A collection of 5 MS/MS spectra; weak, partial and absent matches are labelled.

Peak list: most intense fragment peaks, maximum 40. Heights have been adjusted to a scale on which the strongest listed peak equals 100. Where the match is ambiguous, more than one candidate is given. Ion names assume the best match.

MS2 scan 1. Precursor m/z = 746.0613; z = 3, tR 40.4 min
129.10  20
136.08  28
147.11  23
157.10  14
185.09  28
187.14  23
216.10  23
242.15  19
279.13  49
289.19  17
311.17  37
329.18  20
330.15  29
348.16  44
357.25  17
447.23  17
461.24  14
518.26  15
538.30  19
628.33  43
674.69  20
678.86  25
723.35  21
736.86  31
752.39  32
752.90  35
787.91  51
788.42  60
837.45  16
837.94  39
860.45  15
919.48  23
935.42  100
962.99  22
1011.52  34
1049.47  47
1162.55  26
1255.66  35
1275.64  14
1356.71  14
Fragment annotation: nothing assigned
First choice: unknown
Observed mass: 2235.162 Da

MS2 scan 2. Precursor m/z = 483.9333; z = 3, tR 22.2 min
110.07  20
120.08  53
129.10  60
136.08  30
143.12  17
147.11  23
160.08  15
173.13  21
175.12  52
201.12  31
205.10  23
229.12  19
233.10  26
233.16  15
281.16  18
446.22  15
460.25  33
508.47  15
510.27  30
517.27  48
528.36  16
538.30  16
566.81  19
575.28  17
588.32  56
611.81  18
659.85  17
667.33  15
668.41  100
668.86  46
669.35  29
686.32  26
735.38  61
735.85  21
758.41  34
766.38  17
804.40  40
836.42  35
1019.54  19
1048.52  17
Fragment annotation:
mz,ion
175.12,y1
538.30,y4
667.33,y5
804.40,y6
1019.54,y8
510.27,y8^2
566.81,y9^2
668.86,y11^2
659.85,y11-18^2
143.12,a2
110.07,H immonium
120.08,F immonium
136.08,Y immonium
First choice: LGFISKHELYSR 95%
Calculated monoisotopic mass: 1448.7776 Da | Error: +0.3 ppm | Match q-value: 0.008 | Observed mass: 1448.778 Da

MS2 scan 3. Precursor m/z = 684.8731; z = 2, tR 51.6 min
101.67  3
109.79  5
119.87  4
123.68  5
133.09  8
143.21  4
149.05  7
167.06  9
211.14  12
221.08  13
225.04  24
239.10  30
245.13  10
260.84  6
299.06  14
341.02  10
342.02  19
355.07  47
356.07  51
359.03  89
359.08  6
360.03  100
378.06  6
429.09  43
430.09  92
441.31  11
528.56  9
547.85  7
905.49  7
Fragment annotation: nothing assigned
First choice: unassigned
Observed mass: 1367.732 Da

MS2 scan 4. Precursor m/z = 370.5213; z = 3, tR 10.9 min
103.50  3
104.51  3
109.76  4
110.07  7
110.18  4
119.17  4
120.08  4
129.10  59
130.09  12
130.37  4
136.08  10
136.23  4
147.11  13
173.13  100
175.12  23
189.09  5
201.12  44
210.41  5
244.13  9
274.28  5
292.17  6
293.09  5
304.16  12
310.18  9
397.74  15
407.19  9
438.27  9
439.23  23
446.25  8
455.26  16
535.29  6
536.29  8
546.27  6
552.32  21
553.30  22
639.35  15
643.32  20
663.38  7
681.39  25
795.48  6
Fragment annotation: nothing assigned
First choice: no peptide assigned
Observed mass: 1108.542 Da

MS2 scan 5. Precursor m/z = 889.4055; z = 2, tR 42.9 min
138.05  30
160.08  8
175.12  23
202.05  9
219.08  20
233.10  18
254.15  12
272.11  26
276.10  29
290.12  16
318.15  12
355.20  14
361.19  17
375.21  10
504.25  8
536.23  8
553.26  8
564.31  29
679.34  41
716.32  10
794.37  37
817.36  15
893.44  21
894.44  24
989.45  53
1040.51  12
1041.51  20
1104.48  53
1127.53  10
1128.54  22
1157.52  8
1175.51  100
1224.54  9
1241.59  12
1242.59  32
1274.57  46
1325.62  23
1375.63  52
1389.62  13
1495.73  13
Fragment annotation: nothing assigned
First choice: unidentified
Observed mass: 1776.796 Da

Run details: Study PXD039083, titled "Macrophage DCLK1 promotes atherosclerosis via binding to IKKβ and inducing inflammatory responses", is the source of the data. Taxonomy: Homo sapiens. Conditions of this sample: strain: HEK293T; material: cell lysate immunoprecipitate; genotype: Flag-DCLK1 overexpression; extract: co-immunoprecipitation. Peptides were generated by digestion with trypsin. The measurements used Q Exactive Plus as the mass spectrometer and HCD for fragmentation.